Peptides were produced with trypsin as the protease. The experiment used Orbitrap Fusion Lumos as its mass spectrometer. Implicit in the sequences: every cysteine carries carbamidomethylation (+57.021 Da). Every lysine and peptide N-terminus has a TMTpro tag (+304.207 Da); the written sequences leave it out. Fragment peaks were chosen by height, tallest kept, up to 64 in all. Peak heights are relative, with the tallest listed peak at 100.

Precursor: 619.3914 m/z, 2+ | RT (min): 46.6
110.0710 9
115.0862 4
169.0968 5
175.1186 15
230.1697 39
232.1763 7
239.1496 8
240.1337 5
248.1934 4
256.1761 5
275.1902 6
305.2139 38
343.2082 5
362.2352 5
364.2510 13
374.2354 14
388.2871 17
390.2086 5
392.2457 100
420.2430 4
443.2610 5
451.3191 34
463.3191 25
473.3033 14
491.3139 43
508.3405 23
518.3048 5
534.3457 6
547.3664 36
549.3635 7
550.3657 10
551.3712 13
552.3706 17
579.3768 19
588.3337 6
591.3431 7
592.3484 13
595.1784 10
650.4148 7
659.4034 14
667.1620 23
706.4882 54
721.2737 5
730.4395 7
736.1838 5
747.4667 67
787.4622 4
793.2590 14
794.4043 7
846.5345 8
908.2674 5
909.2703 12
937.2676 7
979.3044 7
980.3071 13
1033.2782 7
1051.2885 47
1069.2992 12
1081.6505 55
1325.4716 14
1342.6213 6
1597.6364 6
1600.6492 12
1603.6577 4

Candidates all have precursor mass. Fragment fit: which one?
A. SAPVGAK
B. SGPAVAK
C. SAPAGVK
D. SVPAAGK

Candidate D.

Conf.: confident, 99%
Fragment matches:
- 451.3191: y1
- 508.3405: y2
- 579.3768: y3
- 650.4148: y4
- 747.4667: y5
- 374.2354: y5^2
- 846.5345: y6
- 392.2457: b1
- 491.3139: b2
- 659.4034: b4
- 730.4395: b5
- 787.4622: b6
- 473.3033: b2-18
- 364.2510: a1
- 463.3191: a2
- 240.1337: int. PAA
- 305.2139: tag ion